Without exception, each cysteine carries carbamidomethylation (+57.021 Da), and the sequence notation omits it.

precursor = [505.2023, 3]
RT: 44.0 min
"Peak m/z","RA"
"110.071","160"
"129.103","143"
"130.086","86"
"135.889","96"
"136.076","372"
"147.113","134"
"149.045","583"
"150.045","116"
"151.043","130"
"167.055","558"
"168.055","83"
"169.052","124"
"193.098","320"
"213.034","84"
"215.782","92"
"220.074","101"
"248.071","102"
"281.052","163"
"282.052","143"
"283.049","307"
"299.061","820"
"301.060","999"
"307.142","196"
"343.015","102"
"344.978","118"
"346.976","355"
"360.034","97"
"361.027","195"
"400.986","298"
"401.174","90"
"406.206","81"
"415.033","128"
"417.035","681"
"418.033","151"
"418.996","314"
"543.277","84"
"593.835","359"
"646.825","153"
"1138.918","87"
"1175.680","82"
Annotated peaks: 147.113 is y1 +K, 307.142 is y2 +C, 406.206 is y3 +V, 543.277 is y4 +H, 248.071 is b2 +SC, 129.103 is y1-H2O, 130.086 is y1-NH3, 220.074 is a2, 110.071 is H immonium
Top hit: SCSTDM(ox)CIHVCK
Probability correct: 85%
Other possibilities: anything else (15%)
Modifications: oxidation on M6; Molecular formula: C57H96N18O22S4; Share of listed intensity explained: 12%; Source protein: F-box-like/WD repeat-containing protein TBL1XR1 (Tbl1xr1, Q8BHJ5); Protein positions: 324-335; Organism: Mus musculus; Neutral mass: 1512.585 Da

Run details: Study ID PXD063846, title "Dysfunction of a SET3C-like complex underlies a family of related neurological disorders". This sample is of Mus musculus origin. Sample conditions: strain: Flp-In T-REx 293; material: cells; genotype: TBLR1 knockout; treatment: bait: wild-type TBLR1-mCherry. The protease here was trypsin. The peptide ions were fragmented by HCD.